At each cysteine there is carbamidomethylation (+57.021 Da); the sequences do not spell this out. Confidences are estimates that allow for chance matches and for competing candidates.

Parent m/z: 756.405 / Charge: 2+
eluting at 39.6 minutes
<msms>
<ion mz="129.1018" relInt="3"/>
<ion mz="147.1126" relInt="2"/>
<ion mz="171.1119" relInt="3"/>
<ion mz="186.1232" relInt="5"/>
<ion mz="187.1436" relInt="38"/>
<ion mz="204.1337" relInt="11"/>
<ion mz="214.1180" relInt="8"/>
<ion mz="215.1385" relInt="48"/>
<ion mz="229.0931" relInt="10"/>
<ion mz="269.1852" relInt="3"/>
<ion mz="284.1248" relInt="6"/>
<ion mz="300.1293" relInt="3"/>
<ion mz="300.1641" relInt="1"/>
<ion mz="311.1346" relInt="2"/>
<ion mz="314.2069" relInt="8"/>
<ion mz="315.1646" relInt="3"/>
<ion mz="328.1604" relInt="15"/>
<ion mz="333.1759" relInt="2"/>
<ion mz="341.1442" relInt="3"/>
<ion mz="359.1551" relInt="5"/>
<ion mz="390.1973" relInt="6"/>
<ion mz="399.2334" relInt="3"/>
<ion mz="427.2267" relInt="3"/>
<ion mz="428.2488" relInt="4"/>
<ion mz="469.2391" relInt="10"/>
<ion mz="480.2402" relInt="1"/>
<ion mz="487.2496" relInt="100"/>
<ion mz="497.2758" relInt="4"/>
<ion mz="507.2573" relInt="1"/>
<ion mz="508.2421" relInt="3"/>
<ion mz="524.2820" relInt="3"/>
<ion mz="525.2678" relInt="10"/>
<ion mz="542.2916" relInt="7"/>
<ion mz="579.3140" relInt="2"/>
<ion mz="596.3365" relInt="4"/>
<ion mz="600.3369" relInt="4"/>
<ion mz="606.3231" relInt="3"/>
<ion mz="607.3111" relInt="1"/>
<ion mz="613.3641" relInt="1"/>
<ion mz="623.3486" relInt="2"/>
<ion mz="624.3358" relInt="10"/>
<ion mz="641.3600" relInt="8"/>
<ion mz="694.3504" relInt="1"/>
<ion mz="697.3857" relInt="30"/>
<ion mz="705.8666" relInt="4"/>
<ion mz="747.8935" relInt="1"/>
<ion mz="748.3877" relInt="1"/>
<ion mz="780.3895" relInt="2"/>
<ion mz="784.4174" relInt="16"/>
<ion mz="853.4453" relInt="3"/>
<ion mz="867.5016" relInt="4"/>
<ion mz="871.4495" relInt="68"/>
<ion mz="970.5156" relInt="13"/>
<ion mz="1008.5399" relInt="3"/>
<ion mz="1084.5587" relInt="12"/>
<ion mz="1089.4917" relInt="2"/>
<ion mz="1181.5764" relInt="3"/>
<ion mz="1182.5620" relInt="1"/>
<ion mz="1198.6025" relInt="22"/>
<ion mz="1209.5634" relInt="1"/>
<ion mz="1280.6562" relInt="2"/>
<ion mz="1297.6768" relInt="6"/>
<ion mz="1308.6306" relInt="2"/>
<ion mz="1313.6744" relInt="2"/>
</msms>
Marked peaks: 147.1126 [y1] | 204.1337 [y2] | 333.1759 [y3] | 390.1973 [y4] | 487.2496 [y5] | 600.3369 [y6] | 697.3857 [y7] | 784.4174 [y8] | 871.4495 [y9] | 970.5156 [y10] | 1084.5587 [y11] | 1198.6025 [y12] | 1297.6768 [y13] | 215.1385 [b2] | 314.2069 [b3] | 428.2488 [b4] | 542.2916 [b5] | 641.3600 [b6] | 129.1018 [y1-H2O] | 186.1232 [y2-H2O] | 315.1646 [y3-H2O] | 469.2391 [y5-H2O] | 853.4453 [y9-H2O] | 427.2267 [y9-H2O^2] | 1181.5764 [y12-NH3] | 524.2820 [b5-H2O] | 525.2678 [b5-NH3] | 623.3486 [b6-H2O] | 624.3358 [b6-NH3] | 1008.5399 [b10-NH3] | 187.1436 [a2] | 613.3641 [a6] | 747.8935 [parent-NH3^2] | 214.1180 [internal VN] | 229.0931 [internal NN] | 284.1248 [internal PGE] | 328.1604 [internal VNN] | 341.1442 [internal PGEG]
Hits:
1. TLVNNVSSPLPGEGK 99%
Chemical formula: C65H110N18O23
Intensity explained: 89%
Bond coverage: 13 of 14
Taxon: Homo sapiens
Observed mass: 1510.795 Da
Residues whose order the peaks leave open: T1-L2

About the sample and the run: The material is from Homo sapiens. Fragmentation: HCD.